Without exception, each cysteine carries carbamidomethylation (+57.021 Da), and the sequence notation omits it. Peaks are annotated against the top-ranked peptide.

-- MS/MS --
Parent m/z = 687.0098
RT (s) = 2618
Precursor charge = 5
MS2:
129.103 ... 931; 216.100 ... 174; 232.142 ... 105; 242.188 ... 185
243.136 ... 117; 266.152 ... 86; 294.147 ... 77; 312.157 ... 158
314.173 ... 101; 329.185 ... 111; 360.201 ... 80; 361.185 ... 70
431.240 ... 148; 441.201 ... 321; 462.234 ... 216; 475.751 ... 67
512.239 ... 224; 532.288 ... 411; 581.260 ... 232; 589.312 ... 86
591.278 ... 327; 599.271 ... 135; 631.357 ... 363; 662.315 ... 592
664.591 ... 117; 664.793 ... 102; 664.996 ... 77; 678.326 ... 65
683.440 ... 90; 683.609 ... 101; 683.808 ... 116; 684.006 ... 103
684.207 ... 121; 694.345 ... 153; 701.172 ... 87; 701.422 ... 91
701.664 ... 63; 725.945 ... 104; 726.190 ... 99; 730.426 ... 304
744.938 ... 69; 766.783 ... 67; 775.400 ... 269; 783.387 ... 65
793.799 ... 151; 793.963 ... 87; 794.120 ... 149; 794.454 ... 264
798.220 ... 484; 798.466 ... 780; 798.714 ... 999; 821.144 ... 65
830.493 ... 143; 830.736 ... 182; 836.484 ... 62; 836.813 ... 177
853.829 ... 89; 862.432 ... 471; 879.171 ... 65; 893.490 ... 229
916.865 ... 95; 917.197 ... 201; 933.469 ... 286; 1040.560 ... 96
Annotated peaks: 360.201 [y3] | 431.240 [y4] | 532.288 [y5] | 631.357 [y6] | 730.426 [y7] | 893.490 [y8] | 1040.560 [y9] | 589.312 [y10++] | 836.484 [y20+++] | 879.171 [y21+++] | 916.865 [y22+++] | 242.188 [b2] | 683.609 [precursor-NH3^5] | 683.808 [precursor-NH3^5 13C] | 684.006 [precursor-NH3^5 13C2] | 684.207 [precursor-NH3^5 13C3] | 836.813 [y20+++ 13C] | 917.197 [y22+++ 13C]
Best candidate: LKSQLLLQKYIAQRKWKKHFYVVTAANR
Assignment confidence: high, 90%
Calculated mass: 3429.9878 Da
Mass error: +7.2 ppm
Cleavages seen: 12 of 27
Neutral mass: 3430.013 Da

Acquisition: Source organism: Homo sapiens. Digestion enzyme: trypsin. The experiment used HCD for fragmentation.